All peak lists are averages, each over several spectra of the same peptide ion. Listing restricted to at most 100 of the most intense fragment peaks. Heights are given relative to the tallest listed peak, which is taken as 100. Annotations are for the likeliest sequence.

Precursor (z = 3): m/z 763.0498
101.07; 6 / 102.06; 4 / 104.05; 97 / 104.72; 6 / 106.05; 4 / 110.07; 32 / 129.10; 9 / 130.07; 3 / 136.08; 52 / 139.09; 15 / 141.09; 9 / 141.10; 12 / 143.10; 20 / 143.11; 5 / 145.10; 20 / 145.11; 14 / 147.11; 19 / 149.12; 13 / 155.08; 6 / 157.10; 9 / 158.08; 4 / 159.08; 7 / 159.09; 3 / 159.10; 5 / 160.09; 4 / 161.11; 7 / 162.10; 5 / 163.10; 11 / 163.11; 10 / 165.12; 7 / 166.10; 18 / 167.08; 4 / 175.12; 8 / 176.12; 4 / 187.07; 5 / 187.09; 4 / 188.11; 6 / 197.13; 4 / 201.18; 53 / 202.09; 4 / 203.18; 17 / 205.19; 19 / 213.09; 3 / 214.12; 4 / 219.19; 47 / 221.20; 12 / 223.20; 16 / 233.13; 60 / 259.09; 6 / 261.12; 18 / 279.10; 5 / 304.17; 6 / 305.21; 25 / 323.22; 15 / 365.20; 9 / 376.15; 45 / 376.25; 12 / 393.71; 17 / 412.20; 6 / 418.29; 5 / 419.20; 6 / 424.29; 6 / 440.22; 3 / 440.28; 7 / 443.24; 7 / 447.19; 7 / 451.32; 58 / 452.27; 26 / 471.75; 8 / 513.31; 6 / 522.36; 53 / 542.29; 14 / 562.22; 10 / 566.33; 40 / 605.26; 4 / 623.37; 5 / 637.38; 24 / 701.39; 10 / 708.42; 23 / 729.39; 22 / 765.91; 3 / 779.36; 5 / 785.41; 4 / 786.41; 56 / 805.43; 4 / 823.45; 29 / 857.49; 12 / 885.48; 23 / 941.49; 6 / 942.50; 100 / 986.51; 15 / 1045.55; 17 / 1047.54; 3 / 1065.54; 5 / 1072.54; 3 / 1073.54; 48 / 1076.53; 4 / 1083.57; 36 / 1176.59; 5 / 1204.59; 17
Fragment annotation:
b6	942.50
imm(M)	104.05
internal PY-28	233.13
y1	451.32
b4	786.41
y2	522.36
imm(Y)	136.08
b7	1073.54
internal PYD	376.15
b2	566.33
y7	1083.57
y5	823.45
tag ion	305.21
y3	637.38
b5	885.48
y4	708.42
b3	729.39
internal PY	261.12
a7	1045.55
b8	1204.59
y6	986.51
y7^2	542.29
a5	857.49
a3	701.39
internal PYDAD	562.22
internal GV	157.10
internal GV-28	129.10
internal PYDA	447.19
internal DA-28	159.08
a1	424.29
a8	1176.59
internal DA	187.07
internal YD	279.10
internal GVG	214.12
y5-18	805.43
Call: [iTRAQ8plex]-FNYGVGMMPYDADAK[iTRAQ8plex]
Probability correct: 99%
Intensity explained: 60% | Backbone bonds with an ion: 13 of 14 | Order not fixed by the main ion series: F1-N2

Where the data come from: Sample from Escherichia coli. Method used for fragmentation: HCD.